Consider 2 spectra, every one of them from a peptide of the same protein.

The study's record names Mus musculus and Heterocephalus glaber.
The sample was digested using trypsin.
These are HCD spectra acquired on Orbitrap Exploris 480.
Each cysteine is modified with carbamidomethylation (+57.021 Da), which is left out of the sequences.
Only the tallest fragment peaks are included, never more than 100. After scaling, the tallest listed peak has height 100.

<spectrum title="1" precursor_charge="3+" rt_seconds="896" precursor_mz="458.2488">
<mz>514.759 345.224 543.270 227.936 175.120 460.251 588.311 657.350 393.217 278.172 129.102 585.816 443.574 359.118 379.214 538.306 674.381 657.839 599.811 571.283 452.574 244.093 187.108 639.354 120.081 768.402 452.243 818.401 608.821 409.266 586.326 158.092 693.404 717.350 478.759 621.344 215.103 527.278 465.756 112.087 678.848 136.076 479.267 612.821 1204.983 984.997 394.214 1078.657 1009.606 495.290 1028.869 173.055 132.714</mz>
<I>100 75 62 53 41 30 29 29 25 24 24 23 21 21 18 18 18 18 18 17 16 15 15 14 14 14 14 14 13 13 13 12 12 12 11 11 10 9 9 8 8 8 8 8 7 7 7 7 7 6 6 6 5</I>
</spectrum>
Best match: RRLETEQDGLR (99%)
Assigned peaks: 112.087 immonium R-NH3; 158.092 y1-NH3; 173.055 internal DG; 175.120 y1; 244.093 internal QD; 278.172 b4^2+; 345.224 y3; 393.217 b6^2+; 409.266 b3-NH3; 452.243 precursor-H2O^3+; 452.574 precursor-NH3^3+; 460.251 y4; 514.759 b8^2+; 538.306 b4-NH3; 543.270 b9^2+; 571.283 y5-NH3; 588.311 y5; 599.811 b10^2+; 608.821 y10^2+; 639.354 b5-NH3; 717.350 y6; 768.402 b6-NH3; 818.401 y7

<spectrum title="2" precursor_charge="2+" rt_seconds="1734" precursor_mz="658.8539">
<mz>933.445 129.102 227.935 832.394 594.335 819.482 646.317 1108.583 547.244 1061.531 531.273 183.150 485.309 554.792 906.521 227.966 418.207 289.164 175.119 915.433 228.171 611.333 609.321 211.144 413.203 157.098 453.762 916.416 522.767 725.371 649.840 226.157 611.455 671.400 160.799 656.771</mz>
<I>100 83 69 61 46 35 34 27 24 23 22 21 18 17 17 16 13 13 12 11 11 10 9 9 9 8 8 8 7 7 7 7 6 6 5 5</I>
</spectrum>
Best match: VGVKTWVEENR (99%)
Assigned peaks: 129.102 a2; 157.098 b2; 175.119 y1; 228.171 a3; 289.164 y2; 418.207 y3; 485.309 b5; 522.767 y8-NH3^2+; 531.273 y8^2+; 547.244 y4; 609.321 y10^2+; 646.317 y5; 649.840 precursor-H2O^2+; 671.400 b6; 832.394 y6; 915.433 y7-H2O; 916.416 y7-NH3; 933.445 y7; 1061.531 y8

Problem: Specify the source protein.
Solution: 3-hydroxyanthranilate 3,4-dioxygenase (Haao, A0AAX6NY29, Heterocephalus glaber).

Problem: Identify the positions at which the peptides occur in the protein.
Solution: VGVKTWVEENR (5-15), RRLETEQDGLR (107-117).

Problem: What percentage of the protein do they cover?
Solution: 22 of its 286 residues (8%).